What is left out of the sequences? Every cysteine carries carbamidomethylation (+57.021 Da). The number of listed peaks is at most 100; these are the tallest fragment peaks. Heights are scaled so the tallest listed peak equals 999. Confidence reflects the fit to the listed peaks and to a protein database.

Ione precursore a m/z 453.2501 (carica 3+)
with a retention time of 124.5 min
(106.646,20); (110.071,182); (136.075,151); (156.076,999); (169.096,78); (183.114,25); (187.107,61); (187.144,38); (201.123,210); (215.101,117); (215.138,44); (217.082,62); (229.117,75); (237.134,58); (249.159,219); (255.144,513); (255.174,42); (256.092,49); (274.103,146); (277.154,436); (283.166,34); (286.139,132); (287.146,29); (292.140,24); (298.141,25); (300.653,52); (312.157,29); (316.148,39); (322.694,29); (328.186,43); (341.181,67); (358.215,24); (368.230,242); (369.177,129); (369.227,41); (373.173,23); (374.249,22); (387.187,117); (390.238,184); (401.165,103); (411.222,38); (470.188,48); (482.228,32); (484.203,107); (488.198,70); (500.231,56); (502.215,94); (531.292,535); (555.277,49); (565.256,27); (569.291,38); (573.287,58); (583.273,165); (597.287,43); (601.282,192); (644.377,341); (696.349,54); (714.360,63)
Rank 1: VDIGDTIIYLVH
How sure: secure, 99%
Modifications: none | Molecular formula: C63H100N14O19 | Calculated mass: 1356.7289 Da | Explained intensity: 82% | Bond coverage: 9 of 11 | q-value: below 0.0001 | Order not fixed by the main ion series: V1-D2, G4-D5
Peaks accounted for: 110.071: H immonium, 136.075: Y immonium, 156.076: y1, 187.107: a2, 187.144: int TI-CO, 201.123: int DI-CO, 215.101: b2, 215.138: int TI, 217.082: int DT, 229.117: int DI, 237.134: y2-H2O, 249.159: int IY-CO, 255.144: y2, 256.092: int GDT-H2O, 274.103: int GDT, 277.154: int IY, 286.139: int DIG, 322.694: y5 2+, 328.186: b3, 368.230: y3, 387.187: int IGDT, 390.238: int IIY, 401.165: int DIGD, 482.228: b5-H2O, 500.231: b5, 531.292: y4, 573.287: a6, 583.273: b6-H2O, 601.282: b6, 644.377: y5, 696.349: b7-H2O, 714.360: b7

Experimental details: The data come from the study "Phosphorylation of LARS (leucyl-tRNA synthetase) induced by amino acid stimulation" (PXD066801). Organism: Homo sapiens. Sample details: strain: HEK293T; material: cells; genotype: overexpression of FLAG-tagged LARS; extract: anti-FLAG affinity purification, in-gel digest of LARS band. Proteins were proteolysed with trypsin. MS instrument: Orbitrap Eclipse.